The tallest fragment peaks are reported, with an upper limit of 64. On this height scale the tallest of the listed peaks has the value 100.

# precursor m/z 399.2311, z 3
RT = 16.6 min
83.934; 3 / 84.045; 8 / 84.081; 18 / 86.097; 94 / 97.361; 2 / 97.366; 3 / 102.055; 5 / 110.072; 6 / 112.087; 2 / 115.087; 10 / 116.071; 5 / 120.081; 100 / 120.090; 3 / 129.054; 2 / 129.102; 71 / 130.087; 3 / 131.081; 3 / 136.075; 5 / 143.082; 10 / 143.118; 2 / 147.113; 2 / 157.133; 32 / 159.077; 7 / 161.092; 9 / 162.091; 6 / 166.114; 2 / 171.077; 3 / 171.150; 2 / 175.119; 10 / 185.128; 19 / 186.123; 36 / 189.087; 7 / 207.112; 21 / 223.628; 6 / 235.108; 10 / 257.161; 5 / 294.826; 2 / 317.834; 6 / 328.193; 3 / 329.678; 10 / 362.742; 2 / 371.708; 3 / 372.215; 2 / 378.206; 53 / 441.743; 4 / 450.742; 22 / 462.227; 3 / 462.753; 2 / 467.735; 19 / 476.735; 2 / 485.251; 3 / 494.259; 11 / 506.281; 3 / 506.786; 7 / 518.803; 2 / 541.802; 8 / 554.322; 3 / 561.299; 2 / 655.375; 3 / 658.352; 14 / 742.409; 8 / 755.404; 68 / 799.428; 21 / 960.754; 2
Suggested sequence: LAAGKPPVGTER
How sure: confident, 99%
Modified residues: none
Chemical formula: C52H90N16O16
Theoretical neutral mass: 1194.6721 Da
Share of listed intensity explained: 43%
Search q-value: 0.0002
Source protein: Poly-beta-hydroxybutyrate polymerase domain protein (Pden_4207, A1B9S7)
Residues: 192-203
Observed mass: 1194.671 Da
Order not fixed by the main ion series: A3-K5, G9-E11
Labelled peaks: 175.12 is y1+, 462.23 is y4+, 561.30 is y5+, 658.35 is y6+, 329.68 is y6++, 755.40 is y7+, 378.21 is y7++, 506.28 is y10++, 541.80 is y11++, 185.13 is b2+, 157.13 is a2+, 257.16 is int AGK, 84.05 is immonium E-H2O, 84.08 is immonium K-NH3, 86.10 is immonium L/I, 102.06 is immonium E, 112.09 is immonium R-NH3

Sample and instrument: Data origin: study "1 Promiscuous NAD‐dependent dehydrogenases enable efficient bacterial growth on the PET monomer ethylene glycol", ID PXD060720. Sample species: Paracoccus denitrificans SD1. Sample details: material: cells. Digested with trypsin. The instrument was Orbitrap Exploris 480, and the fragmentation method was HCD.